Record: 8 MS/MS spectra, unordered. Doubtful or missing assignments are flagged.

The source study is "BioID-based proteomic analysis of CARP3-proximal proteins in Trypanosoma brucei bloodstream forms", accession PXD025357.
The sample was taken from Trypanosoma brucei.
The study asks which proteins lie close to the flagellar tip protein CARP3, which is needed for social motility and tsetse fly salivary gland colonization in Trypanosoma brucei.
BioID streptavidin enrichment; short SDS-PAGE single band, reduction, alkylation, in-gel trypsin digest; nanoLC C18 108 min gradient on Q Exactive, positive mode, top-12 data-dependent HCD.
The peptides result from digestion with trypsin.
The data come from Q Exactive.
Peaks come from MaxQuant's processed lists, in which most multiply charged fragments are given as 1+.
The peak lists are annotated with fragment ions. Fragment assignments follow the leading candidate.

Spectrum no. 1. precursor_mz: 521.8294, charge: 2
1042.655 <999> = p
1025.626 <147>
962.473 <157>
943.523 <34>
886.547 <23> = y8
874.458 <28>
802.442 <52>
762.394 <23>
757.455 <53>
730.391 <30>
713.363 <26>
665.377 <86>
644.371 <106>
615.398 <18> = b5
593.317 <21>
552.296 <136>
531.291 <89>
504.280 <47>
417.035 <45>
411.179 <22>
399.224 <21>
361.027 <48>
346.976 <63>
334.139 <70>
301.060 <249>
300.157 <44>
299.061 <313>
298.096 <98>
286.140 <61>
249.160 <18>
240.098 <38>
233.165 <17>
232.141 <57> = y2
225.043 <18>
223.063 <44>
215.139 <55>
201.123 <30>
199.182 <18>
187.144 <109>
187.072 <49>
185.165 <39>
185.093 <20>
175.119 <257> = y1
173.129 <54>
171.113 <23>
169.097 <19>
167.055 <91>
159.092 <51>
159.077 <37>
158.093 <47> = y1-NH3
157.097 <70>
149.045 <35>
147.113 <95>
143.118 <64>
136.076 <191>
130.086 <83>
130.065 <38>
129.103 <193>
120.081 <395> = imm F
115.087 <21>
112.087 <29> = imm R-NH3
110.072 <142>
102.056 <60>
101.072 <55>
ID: RVFVLPVGR, 90%
Mods: none
Chemical formula: C49H83N15O10
Monoisotopic mass: 1041.6447 Da
Error: -0.5 ppm
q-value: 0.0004
Species: Trypanosoma brucei
Order not fixed by the main ion series: V2-L5, P6-V7

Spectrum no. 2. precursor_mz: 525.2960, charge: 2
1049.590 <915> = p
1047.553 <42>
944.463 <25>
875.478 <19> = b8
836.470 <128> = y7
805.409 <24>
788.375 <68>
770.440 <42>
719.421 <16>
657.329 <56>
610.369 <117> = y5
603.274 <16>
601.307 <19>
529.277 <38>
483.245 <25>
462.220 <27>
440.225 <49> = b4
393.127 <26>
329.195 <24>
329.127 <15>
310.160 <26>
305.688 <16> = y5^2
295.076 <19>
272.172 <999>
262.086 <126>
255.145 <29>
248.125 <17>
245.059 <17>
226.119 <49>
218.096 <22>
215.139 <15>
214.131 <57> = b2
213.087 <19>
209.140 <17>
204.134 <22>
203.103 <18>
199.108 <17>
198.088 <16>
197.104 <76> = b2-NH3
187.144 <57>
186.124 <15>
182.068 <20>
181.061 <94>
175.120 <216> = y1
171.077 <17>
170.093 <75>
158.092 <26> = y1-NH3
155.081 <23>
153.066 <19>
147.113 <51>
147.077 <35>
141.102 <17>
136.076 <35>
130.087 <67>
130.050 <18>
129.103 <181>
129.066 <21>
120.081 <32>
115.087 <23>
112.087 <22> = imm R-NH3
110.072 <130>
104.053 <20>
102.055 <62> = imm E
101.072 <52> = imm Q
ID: GRPEPPIQR, 80%

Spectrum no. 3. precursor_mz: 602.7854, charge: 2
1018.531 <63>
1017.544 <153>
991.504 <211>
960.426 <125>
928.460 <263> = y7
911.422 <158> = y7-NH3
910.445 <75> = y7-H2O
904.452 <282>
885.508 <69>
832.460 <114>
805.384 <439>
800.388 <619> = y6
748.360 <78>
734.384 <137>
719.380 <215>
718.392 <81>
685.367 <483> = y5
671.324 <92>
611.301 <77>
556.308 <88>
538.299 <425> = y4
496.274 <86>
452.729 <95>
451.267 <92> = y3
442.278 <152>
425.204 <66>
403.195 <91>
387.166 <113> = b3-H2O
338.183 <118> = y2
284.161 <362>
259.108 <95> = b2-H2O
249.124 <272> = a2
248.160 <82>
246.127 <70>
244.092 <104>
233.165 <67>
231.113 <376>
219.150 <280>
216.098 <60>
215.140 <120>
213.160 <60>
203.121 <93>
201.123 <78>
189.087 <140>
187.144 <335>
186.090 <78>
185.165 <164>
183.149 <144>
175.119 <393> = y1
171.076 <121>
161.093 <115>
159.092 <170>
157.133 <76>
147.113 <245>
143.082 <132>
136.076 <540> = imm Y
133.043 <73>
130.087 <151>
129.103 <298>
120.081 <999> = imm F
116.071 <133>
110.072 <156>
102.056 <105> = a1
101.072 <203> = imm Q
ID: EFQDFSLYR, 99%
Mods: none
Chemical formula: C56H77N13O17
Monoisotopic mass: 1203.5560 Da
Error: +0.2 ppm
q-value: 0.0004
Species: Trypanosoma brucei
Order not fixed by the main ion series: E1-F2

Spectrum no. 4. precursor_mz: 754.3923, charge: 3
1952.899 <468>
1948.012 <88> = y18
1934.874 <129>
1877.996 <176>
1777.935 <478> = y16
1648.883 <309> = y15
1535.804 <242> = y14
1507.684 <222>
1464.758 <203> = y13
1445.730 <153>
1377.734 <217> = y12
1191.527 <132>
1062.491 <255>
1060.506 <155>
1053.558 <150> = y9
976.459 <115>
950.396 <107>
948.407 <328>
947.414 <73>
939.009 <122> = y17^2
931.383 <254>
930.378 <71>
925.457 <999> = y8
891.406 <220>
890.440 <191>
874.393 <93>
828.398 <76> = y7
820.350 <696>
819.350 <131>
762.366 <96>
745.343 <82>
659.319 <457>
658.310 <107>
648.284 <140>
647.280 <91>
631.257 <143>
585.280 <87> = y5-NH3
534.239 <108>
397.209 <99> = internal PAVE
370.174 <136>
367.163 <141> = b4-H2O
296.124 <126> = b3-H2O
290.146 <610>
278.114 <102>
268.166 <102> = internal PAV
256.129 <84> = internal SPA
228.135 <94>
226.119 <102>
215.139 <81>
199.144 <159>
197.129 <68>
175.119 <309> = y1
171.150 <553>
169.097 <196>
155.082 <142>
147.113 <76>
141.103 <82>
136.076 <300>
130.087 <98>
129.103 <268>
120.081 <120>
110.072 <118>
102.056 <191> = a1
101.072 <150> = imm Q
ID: ESPAVEIASPQVKPPEAC(+57.02)VPR, 99%
Mods: carbamidomethylation on C18
Chemical formula: C98H161N27O32S
Monoisotopic mass: 2260.1522 Da
Error: +1.3 ppm
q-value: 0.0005
Species: Trypanosoma brucei
Order not fixed by the main ion series: E1-P3, P10-V12, P15-P20

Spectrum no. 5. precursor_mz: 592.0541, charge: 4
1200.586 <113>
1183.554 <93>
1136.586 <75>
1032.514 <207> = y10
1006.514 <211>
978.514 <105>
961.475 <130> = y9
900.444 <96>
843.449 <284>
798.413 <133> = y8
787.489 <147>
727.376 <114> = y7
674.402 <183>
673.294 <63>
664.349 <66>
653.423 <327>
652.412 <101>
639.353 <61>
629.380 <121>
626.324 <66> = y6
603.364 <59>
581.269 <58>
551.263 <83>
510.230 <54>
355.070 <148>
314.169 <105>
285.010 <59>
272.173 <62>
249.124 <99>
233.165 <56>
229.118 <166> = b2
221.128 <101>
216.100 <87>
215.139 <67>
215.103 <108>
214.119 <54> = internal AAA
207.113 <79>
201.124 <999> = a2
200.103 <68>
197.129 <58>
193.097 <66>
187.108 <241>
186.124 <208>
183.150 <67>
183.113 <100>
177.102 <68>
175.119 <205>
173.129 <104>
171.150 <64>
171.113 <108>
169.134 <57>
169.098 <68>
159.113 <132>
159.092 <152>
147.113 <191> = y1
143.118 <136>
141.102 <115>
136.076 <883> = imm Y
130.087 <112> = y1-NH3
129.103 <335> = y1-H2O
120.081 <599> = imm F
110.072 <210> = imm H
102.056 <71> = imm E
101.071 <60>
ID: DLAGRPTVGFGYVAYATHEAAAK, 90%
Mods: none
Chemical formula: C107H161N29O32
Monoisotopic mass: 2364.1862 Da
Error: +0.4 ppm
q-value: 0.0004
Species: Trypanosoma brucei
Order not fixed by the main ion series: D1-L2, A3-V13, H18-A22

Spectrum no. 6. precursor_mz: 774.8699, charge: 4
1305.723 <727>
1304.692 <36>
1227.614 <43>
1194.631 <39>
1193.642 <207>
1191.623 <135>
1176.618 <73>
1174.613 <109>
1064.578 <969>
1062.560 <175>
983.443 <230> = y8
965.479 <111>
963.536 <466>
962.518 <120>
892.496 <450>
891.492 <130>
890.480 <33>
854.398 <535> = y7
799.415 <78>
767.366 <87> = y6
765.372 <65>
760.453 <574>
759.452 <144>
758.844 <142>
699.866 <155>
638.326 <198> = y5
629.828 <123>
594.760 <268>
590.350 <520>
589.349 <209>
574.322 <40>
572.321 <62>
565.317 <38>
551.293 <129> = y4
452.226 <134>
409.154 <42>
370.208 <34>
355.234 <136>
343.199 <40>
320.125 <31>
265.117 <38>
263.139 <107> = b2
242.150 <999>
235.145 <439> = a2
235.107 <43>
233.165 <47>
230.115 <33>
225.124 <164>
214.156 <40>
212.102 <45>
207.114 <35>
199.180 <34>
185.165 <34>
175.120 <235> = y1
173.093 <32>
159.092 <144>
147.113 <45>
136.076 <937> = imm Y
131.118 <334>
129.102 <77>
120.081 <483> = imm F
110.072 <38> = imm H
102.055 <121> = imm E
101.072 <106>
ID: YVSFLSAGHVPTTEFLSNYESESYVNR, 90%
Mods: none
Chemical formula: C140H202N34O46
Monoisotopic mass: 3095.4512 Da
Error: -0.2 ppm
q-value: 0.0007
Species: Trypanosoma brucei
Order not fixed by the main ion series: Y1-V2, S3-Y19, Y24-N26

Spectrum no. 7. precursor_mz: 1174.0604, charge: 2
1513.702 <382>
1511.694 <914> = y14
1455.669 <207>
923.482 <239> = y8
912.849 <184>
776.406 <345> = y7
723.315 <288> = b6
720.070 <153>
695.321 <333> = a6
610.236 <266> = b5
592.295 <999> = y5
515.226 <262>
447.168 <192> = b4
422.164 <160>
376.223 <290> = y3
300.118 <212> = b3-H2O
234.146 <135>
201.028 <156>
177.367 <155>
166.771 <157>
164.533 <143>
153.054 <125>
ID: TSEEYLIGSGC(+57.02)NIFALSETQK, 90%
Mods: carbamidomethylation on C11
Chemical formula: C101H159N25O37S
Monoisotopic mass: 2346.1049 Da
Error: +0.6 ppm
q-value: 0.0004
Species: Trypanosoma brucei
Order not fixed by the main ion series: T1-E4, G8-I13, A15-L16, S17-E18, T19-K21

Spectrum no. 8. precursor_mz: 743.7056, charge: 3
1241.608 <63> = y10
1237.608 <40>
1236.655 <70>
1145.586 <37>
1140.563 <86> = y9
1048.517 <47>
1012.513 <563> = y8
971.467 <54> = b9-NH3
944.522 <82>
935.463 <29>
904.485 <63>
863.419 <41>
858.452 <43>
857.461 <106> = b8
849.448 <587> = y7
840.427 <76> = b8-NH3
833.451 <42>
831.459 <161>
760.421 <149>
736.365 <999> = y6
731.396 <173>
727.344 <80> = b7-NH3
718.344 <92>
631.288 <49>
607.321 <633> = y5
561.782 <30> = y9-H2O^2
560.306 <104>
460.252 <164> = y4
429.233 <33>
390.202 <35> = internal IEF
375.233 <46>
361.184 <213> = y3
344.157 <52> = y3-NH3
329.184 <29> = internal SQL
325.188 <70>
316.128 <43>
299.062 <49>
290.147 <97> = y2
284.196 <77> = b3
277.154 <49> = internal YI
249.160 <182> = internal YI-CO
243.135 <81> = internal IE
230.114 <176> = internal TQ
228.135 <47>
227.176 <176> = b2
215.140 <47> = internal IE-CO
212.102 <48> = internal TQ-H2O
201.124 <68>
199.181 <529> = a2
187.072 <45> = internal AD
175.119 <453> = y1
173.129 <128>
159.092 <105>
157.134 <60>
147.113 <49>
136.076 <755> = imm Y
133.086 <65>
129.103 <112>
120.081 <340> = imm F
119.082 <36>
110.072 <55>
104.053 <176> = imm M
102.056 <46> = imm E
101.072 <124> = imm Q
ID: LIGMNSQLMTQYIEFVADR, 99%
Mods: none
Chemical formula: C98H157N25O30S2
Monoisotopic mass: 2228.0970 Da
Error: -0.9 ppm
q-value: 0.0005
Species: Trypanosoma brucei
Order not fixed by the main ion series: M4-L8